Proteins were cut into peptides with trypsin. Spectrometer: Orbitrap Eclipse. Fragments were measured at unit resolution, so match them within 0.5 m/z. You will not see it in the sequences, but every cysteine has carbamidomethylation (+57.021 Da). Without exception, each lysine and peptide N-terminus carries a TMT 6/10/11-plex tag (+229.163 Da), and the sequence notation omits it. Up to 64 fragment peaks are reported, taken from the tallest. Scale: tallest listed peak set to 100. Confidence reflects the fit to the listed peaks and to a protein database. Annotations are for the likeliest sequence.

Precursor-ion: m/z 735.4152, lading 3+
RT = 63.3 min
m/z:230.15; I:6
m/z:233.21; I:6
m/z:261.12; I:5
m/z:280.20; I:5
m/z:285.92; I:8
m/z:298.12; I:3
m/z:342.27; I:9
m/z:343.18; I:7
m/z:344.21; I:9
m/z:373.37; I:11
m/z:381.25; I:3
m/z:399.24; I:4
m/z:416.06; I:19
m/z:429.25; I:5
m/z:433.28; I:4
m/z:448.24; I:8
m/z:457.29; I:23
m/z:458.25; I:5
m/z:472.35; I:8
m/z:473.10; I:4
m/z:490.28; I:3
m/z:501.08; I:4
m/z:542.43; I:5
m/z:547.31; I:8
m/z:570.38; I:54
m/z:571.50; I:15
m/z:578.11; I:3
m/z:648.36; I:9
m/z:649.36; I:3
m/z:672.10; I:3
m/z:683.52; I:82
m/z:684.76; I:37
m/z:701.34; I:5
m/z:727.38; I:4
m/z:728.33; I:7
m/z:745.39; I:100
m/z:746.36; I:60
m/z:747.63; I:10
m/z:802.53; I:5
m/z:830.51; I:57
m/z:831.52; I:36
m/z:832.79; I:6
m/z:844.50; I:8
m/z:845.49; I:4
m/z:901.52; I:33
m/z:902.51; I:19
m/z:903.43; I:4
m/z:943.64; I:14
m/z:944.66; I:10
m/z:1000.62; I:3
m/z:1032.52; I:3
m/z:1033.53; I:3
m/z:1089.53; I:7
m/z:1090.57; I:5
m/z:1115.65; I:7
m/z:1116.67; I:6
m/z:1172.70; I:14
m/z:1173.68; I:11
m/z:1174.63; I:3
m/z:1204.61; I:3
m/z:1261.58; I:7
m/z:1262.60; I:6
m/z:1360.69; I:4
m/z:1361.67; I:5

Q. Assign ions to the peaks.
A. y4 448.24 | y5 547.31 | y6 648.36 | y7 745.39 | y7++ 373.37 | y8 844.50 | y9 901.52 | y10 1032.52 | y11 1089.53 | y12 1204.61 | y13 1261.58 | b1 344.21 | b2 457.29 | b3 570.38 | b3++ 285.92 | b4 683.52 | b4++ 342.27 | b5 830.51 | b5++ 416.06 | b6 943.64 | b6++ 472.35 | b7 1000.62 | b8 1115.65 | b9 1172.70 | b11 1360.69 | y7-H2O 727.38 | a2 429.25 | a3 542.43 | a5 802.53 | b2 iso1 458.25 | b3 iso1 571.50 | y6 iso1 649.36 | y7 iso1 746.36 | b5 iso1 831.52 | y8 iso1 845.49 | y9 iso1 902.51 | b6 iso1 944.66 | y11 iso1 1090.57 | b8 iso1 1116.67 | b9 iso1 1173.68 | y13 iso1 1262.60

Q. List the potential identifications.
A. NLIIFLGDGMGVPTVTATR, confident